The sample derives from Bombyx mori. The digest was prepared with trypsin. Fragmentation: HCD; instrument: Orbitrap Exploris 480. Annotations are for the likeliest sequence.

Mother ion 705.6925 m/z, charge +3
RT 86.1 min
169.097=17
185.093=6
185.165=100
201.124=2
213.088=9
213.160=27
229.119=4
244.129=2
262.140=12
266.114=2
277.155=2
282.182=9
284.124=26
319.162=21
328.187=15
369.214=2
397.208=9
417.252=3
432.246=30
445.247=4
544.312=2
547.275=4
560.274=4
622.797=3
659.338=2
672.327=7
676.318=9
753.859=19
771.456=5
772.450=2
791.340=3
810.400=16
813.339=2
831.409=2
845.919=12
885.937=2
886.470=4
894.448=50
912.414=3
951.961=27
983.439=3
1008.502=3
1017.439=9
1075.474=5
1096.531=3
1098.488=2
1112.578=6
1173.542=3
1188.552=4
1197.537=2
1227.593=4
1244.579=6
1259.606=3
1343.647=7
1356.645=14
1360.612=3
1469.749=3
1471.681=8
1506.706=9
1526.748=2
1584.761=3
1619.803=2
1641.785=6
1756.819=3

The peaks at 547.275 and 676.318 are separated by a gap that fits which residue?
The difference is 129.043, which corresponds to glutamate (E), residue mass 129.043.

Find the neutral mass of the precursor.
Mass (neutral) 2114.056 Da, computed as (m/z − 1.00728) × 3.

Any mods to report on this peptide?
No modifications to list.

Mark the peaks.
int. PA 169.097, int. DP-CO 185.093, a2 185.165, int. ID-CO 201.124, int. DP 213.088, b2 213.160, int. ID 229.119, y2-H2O 244.129, y2 262.140, int. LY 277.155, int. PAL 282.182, int. DPA 284.124, y3 319.162, b3 328.187, int. IDPA 397.208, y4 432.246, int. PALY 445.247, int. PALYV 544.312, y5 547.275, y11++ 622.797, y12++ 672.327, y6 676.318, y13++ 753.859, y7 791.340, y14++ 810.400, y15++ 845.919, y16-NH3++ 885.937, y16++ 894.448, y17++ 951.961, y18++ 1008.502, y9 1017.439, y10 1173.542, y11 1244.579, y12 1343.647, y13 1506.706, y14 1619.803

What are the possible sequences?
1. VIDPALYVARPEDEDLGDK (prob. 0.99)

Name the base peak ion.
The peak at m/z 185.165 is the ion a2, which here means the first 2 residues (VI), charge 1+, minus CO.

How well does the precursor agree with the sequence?
By calculation the m/z is 705.6917, which means an error of +1.2 ppm.

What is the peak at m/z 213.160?
m/z 213.160 is identified as b2, representing the first 2 residues (VI), charge 1+.